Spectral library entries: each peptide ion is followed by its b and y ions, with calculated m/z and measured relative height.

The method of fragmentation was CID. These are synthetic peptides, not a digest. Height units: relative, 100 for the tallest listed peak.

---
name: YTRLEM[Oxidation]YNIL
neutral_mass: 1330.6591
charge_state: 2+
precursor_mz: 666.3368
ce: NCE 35
data:
  245.186: 2  # y2
  421.219: 2  # b3
  522.292: 3  # y4
  534.303: 2  # b4
  544.247: 22  # b8++
  600.790: 100  # b9++
  810.381: 3  # b6
  973.445: 3  # b7
  1087.488: 9  # b8
  1200.572: 1  # b9

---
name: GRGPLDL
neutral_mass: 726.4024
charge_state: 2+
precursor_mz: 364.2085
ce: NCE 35
data:
  132.102: 33  # y1
  214.130: 2  # b2
  247.129: 53  # y2
  298.661: 25  # b6++
  335.698: 1  # y6++
  481.288: 73  # b5
  514.287: 4  # y5
  596.315: 100  # b6

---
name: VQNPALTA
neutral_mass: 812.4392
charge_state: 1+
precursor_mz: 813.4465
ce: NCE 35
data:
  342.177: 2  # b3
  472.277: 48  # y5
  510.267: 6  # b5
  586.320: 23  # y6
  623.351: 100  # b6
  724.399: 68  # b7

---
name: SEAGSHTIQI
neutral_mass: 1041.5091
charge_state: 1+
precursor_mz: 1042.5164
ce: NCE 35
data:
  569.231: 15  # b6
  611.351: 14  # y5
  670.279: 47  # b7
  698.383: 4  # y6
  755.405: 23  # y7
  783.363: 99  # b8
  826.442: 29  # y8
  911.422: 100  # b9

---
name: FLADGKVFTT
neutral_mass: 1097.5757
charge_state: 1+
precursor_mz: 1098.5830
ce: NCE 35
data:
  447.224: 8  # b4
  467.250: 2  # y4
  504.245: 6  # b5
  595.345: 4  # y5
  632.340: 32  # b6
  652.366: 22  # y6
  731.409: 100  # b7
  767.393: 8  # y7
  838.430: 9  # y8
  878.477: 72  # b8
  951.515: 5  # y9
  979.525: 76  # b9